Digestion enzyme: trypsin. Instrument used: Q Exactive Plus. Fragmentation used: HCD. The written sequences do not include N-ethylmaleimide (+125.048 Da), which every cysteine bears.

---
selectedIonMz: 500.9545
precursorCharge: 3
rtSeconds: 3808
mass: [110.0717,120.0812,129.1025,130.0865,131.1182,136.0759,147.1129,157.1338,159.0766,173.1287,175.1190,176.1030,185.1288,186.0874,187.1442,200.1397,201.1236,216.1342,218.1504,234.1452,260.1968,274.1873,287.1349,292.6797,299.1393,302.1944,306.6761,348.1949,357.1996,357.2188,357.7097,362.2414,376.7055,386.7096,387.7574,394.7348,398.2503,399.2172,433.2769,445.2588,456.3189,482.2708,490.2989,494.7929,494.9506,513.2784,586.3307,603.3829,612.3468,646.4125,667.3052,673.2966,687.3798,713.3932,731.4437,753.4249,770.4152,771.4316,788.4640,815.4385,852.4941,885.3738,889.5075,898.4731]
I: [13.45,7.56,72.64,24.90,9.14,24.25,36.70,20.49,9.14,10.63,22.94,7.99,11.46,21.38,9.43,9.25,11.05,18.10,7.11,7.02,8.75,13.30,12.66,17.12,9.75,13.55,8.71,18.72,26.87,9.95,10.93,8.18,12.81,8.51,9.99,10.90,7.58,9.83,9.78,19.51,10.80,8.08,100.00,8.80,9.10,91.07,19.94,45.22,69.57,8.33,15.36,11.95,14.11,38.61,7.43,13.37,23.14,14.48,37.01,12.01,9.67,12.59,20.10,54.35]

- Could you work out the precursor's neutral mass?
  The neutral mass is 1499.842 Da, from (m/z − 1.00728) × 3.

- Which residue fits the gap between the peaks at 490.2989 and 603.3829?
  The spacing of 113.0840 matches leucine or isoleucine (L/I), whose residue mass is 113.0841.

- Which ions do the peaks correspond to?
  147.11 -> y1+ | 362.24 -> y3+ | 433.28 -> y4+ | 490.30 -> y5+ | 603.38 -> y6+ | 302.19 -> y6++ | 731.44 -> y7+ | 788.46 -> y8+ | 394.73 -> y8++ | 889.51 -> y9+ | 445.26 -> y9++ | 494.79 -> y10++ | 398.25 -> b3+ | 513.28 -> b4+ | 612.35 -> b5+ | 306.68 -> b5++ | 713.39 -> b6+ | 357.20 -> b6++ | 770.42 -> b7+ | 898.47 -> b8+ | 129.10 -> y1-H2O+ | 130.09 -> y1-NH3+ | 357.22 -> y7-H2O++ | 357.71 -> y7-NH3++ | 771.43 -> y8-NH3+ | 348.19 -> b6-H2O++ | 376.71 -> b7-H2O++ | 494.95 -> prec-H2O+++ | 159.08 -> int. TG | 173.13 -> int. VT-CO | 186.09 -> int. GQ | 201.12 -> int. VT | 216.13 -> int. SK | 287.13 -> int. TGQ

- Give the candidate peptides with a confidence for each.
  RLQDVTGQLGASKK (prob. 98%)

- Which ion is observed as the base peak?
  It is y5+ at m/z 490.2989: the last 5 residues (GASKK), charge 1+.

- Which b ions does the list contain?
  b3, b4, b5, b6, b7 and b8.

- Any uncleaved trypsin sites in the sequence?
  Missed cleavage count: 2; located after R1 and K13.

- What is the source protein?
  Homeotic protein female sterile (fs(1)h, P13709), residues 1044 to 1057.